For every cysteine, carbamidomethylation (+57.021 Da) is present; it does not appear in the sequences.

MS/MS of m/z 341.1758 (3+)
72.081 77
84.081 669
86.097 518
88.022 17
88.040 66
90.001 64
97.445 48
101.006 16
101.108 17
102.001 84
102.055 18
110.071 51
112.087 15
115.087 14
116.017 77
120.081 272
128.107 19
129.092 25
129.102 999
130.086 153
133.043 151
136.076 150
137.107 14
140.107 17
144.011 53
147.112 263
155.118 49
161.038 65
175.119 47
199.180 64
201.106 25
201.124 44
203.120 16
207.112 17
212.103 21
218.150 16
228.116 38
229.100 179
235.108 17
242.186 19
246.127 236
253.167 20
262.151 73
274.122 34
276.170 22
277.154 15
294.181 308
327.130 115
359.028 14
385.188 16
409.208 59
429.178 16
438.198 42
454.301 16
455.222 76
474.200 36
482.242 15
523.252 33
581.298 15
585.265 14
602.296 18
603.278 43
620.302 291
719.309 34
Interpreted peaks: 147.112 -> y1, 294.181 -> y2, 409.208 -> y3, 523.252 -> y4, 620.302 -> y5, 274.122 -> b2, 129.102 -> y1-H2O, 130.086 -> y1-NH3, 276.170 -> y2-H2O, 277.154 -> y2-NH3, 602.296 -> y5-H2O, 603.278 -> y5-NH3, 385.188 -> b3-NH3, 482.242 -> b4-NH3, 133.043 -> a1, 246.127 -> a2, 212.103 -> internal PN, 242.186 -> internal IK, 327.130 -> internal PND, 455.222 -> internal KPND, 474.200 -> internal PNDF, 84.081 -> K-NH3 immonium, 86.097 -> L/I immonium, 88.040 -> D immonium, 101.108 -> K immonium, 120.081 -> F immonium
Candidate: CIKPNDFK
Confidence in the match: 99%
Modifications: only the fixed ones
Elemental formula: C45H72N12O13S
Theoretical neutral mass: 1020.5063 Da
Precursor mass error: -0.7 ppm
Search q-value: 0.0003
Source protein: Unconventional myosin-Va (Myo5a, Q99104)
Position in protein: 660-667
Species: Mus musculus
Neutral mass: 1020.506 Da
Order taken from the database: C1-I2

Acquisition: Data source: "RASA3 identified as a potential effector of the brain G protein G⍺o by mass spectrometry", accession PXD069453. The sample material stems from Mus musculus. Sample conditions: material: whole brain lysate immunoprecipitate; treatment: anti-Gαo IP, GDP; dose: 100 µM nucleotide; extract: gel plug in-gel tryptic digest. The digest was prepared with trypsin. Instrument: Q Exactive Plus; fragmentation: HCD.